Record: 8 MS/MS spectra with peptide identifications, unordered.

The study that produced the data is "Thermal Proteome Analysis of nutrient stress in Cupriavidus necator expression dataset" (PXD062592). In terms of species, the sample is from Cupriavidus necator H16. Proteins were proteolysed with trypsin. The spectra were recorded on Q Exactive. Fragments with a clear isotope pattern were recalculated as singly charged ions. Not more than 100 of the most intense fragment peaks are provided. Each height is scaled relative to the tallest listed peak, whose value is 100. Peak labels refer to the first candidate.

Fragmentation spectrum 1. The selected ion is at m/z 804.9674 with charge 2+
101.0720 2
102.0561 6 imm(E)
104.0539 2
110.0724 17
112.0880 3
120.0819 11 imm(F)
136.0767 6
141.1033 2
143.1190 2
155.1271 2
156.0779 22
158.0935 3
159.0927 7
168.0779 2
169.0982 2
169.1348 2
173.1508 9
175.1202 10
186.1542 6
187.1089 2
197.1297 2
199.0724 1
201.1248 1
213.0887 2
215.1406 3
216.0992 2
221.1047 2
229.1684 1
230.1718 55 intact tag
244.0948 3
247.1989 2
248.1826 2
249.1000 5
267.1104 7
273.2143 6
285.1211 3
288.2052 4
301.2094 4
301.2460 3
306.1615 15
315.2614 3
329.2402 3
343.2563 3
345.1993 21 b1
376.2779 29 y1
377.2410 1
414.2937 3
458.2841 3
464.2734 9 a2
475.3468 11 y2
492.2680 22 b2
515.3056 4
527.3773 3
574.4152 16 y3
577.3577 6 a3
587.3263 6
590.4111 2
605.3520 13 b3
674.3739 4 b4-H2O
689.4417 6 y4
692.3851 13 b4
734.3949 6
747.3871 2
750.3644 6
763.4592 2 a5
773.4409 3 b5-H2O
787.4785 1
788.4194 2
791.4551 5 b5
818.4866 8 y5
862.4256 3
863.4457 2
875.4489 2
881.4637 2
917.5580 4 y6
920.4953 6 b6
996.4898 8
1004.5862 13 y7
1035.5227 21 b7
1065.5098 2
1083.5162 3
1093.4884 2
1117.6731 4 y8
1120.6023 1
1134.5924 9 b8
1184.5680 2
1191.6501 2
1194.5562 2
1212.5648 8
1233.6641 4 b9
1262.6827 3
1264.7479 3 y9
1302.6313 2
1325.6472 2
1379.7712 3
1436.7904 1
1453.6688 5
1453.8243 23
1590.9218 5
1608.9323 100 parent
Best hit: [TMT6plex]-DFISVEDVVK[TMT6plex]
How sure: near certain
Molecular formula: C68[13C]8H123N13[15N]2O22
Intensity explained: 58%
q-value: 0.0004

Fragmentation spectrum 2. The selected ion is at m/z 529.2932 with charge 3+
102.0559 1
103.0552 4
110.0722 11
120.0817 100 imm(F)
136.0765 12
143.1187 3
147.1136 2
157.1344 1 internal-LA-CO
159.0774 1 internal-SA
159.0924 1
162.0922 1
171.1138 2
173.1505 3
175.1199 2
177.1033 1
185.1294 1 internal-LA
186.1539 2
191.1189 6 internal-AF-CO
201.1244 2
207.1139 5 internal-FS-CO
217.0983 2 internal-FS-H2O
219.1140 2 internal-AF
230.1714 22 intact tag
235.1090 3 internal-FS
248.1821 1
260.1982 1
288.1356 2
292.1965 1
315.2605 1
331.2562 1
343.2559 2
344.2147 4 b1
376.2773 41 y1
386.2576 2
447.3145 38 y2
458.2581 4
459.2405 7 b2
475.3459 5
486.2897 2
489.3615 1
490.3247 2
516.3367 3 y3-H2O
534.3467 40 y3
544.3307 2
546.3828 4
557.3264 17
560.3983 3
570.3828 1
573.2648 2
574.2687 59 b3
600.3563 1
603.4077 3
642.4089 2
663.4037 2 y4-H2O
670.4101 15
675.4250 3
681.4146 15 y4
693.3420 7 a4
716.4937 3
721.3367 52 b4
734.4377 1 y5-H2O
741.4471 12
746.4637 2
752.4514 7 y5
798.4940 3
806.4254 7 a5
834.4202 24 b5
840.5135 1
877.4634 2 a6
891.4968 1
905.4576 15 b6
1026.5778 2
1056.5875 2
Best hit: [TMT6plex]-NDDFLAFSAK[TMT6plex]
How sure: near certain
Molecular formula: C67[13C]8H114N14[15N]2O21
Intensity explained: 75%
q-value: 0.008

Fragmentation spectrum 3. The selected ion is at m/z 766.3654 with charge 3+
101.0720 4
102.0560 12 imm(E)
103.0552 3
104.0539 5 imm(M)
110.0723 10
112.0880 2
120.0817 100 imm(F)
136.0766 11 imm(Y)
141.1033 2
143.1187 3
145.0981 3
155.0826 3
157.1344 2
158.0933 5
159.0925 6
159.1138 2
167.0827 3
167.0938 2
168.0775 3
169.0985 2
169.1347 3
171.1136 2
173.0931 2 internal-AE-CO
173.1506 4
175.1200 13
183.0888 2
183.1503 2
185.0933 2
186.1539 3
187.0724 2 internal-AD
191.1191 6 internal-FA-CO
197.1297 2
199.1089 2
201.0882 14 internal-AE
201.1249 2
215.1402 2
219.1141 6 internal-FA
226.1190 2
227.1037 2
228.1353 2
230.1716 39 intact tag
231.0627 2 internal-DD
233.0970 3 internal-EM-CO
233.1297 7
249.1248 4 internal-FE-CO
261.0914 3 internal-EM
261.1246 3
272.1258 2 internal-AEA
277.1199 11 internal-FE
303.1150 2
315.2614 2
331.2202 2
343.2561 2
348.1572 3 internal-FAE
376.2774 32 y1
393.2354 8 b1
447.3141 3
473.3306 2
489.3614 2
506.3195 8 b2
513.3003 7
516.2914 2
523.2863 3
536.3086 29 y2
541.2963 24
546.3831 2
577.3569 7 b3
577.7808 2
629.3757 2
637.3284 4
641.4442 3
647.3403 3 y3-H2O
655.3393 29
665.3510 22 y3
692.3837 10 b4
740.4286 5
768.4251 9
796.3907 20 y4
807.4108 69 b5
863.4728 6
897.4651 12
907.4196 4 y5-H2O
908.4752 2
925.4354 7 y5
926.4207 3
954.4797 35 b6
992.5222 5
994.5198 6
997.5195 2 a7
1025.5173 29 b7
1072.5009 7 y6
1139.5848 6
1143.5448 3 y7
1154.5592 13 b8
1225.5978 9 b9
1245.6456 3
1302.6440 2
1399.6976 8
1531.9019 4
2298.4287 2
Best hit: [TMT6plex]-YIADDFAEAFEMEC[Carbamidomethyl]K[TMT6plex]
How sure: near certain
Molecular formula: C97[13C]8H155N19[15N]2O32S2
Intensity explained: 66%
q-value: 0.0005

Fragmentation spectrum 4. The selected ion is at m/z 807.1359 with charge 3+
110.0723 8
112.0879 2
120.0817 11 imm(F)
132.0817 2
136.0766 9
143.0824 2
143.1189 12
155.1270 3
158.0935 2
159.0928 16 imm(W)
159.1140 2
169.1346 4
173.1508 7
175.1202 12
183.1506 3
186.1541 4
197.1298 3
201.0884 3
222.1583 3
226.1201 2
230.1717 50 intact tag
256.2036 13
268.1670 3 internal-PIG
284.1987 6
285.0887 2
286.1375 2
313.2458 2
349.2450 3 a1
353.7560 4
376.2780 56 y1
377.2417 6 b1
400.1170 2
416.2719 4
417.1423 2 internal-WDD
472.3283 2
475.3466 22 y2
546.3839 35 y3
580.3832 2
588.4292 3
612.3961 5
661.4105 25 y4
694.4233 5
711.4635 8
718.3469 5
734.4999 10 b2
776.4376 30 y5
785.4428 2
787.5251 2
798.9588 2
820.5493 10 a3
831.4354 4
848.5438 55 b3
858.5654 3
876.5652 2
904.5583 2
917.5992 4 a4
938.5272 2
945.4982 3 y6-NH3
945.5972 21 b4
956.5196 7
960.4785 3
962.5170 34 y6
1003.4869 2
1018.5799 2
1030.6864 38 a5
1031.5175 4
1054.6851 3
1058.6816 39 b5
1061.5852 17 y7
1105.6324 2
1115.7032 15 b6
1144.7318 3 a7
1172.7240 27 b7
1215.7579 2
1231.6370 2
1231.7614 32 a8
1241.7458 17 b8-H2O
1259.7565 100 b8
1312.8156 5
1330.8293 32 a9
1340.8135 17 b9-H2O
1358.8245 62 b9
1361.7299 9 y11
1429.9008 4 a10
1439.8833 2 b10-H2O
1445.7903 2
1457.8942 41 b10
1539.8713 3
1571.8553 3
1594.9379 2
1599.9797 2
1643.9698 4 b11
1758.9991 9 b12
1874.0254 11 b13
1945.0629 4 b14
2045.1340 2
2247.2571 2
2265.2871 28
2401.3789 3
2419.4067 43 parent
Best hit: [TMT6plex]-FK[TMT6plex]NPIGGSVVWDDAVK[TMT6plex]
How sure: near certain
Molecular formula: C104[13C]12H182N23[15N]3O29
Intensity explained: 79%
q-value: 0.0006

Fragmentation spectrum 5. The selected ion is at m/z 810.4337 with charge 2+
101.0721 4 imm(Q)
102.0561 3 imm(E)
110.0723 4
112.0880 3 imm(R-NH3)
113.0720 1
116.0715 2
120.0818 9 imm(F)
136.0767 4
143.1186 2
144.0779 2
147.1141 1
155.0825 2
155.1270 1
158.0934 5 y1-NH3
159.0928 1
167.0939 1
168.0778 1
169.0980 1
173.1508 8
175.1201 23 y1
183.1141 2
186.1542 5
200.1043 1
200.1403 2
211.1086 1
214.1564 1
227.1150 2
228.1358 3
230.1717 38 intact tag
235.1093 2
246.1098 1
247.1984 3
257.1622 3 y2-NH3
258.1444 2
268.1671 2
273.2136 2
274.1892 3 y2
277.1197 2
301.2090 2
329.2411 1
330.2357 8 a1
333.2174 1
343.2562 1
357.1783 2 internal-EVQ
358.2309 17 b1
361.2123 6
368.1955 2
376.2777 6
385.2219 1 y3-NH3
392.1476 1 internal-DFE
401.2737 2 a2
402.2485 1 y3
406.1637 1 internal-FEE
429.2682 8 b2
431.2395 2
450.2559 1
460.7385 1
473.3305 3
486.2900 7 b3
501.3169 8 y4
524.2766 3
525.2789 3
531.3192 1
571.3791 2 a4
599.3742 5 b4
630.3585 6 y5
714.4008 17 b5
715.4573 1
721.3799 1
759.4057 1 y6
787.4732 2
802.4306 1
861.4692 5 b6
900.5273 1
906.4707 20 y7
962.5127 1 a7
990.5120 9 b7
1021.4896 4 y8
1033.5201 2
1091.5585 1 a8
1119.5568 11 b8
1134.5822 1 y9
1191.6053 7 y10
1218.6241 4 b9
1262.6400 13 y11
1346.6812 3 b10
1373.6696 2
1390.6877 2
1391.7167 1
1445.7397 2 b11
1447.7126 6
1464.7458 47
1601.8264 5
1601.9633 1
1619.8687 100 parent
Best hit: [TMT6plex]-QAGIDFEEVQVR
How sure: near certain
Molecular formula: C68[13C]4H115N18[15N]O23
Intensity explained: 68%
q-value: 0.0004

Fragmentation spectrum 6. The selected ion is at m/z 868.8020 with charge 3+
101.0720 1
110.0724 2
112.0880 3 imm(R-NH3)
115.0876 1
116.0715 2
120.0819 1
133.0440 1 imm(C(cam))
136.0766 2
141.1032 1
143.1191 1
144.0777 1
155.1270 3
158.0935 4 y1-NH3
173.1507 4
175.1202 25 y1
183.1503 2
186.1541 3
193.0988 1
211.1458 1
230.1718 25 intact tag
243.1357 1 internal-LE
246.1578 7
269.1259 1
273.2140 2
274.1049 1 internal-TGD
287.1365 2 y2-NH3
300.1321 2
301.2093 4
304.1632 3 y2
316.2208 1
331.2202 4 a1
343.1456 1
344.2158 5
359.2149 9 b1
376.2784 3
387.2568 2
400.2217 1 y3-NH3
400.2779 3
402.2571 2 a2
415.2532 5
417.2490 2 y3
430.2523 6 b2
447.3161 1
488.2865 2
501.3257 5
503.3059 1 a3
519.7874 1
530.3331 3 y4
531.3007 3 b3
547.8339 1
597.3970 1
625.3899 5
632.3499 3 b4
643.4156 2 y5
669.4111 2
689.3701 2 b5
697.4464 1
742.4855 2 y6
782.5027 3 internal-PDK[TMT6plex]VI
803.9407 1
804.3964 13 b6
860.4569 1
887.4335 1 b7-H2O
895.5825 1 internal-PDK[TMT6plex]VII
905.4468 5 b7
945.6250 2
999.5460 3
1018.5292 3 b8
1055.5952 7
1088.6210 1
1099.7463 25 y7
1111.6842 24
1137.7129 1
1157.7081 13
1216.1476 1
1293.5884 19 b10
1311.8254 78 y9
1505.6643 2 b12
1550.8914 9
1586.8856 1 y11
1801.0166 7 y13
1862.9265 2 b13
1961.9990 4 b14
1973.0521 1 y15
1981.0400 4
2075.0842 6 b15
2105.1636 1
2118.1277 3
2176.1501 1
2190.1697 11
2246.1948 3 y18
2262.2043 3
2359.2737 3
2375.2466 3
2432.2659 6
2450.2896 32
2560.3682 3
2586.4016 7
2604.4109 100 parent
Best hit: [TMT6plex]-EATTGDTLC[Carbamidomethyl]DPDK[TMT6plex]VIILER
How sure: near certain
Molecular formula: C106[13C]8H192N26[15N]2O38S
Intensity explained: 63%
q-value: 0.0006

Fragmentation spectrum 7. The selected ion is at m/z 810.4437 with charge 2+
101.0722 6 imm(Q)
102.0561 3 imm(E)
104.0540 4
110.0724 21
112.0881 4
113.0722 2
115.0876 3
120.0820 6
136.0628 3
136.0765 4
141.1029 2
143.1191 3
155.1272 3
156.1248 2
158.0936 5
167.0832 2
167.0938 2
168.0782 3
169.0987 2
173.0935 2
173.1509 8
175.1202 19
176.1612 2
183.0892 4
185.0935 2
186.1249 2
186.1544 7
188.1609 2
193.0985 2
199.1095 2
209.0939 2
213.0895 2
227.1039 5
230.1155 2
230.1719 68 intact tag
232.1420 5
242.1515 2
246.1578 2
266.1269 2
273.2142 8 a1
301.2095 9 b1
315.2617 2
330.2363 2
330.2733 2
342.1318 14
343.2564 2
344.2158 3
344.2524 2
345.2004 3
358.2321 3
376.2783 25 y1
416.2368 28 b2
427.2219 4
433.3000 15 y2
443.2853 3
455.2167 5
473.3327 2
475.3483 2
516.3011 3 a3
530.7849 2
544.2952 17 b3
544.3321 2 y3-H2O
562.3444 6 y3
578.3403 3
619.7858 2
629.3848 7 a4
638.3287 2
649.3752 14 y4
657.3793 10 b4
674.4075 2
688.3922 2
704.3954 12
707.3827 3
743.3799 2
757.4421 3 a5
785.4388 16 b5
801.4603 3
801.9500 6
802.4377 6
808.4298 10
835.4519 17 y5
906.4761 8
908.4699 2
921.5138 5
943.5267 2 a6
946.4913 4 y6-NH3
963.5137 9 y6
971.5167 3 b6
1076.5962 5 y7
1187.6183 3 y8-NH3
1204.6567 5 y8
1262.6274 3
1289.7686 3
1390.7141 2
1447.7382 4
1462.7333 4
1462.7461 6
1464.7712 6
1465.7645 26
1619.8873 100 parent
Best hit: [TMT6plex]-ADQIQWSEGK[TMT6plex]
How sure: near certain
Molecular formula: C66[13C]8H116N16[15N]2O22
Intensity explained: 55%
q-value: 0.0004

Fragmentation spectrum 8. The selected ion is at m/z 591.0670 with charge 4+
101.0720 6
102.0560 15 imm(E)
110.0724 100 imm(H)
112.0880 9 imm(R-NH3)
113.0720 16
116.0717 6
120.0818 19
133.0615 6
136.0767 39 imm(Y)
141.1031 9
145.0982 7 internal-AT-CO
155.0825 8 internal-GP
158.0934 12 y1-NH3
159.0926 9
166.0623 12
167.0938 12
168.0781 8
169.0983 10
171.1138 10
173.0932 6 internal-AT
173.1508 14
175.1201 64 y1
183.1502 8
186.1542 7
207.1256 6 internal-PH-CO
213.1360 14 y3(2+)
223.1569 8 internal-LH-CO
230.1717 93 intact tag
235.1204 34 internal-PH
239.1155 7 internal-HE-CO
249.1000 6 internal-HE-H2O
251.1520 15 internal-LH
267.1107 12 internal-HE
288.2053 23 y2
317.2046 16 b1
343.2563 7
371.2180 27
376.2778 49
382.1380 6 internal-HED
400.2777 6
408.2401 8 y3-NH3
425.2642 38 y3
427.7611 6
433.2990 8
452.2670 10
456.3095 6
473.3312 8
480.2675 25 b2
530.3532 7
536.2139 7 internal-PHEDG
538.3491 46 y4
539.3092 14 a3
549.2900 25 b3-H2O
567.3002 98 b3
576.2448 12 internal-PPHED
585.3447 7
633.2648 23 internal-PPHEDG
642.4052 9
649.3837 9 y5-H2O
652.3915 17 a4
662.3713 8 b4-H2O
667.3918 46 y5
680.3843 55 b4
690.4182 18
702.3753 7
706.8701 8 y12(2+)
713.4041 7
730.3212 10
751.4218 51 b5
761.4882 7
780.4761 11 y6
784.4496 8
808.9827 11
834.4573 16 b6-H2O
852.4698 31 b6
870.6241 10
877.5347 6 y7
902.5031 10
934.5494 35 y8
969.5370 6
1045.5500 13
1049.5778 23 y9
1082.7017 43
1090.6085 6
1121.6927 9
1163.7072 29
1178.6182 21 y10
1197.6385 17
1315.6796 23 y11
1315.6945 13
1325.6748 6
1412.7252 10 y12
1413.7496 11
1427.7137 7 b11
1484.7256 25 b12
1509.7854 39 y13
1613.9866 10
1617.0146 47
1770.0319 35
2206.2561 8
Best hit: [TMT6plex]-SYSIATPPHEDGPIELHIR
How sure: near certain
Molecular formula: C103[13C]4H166N27[15N]O32
Intensity explained: 66%
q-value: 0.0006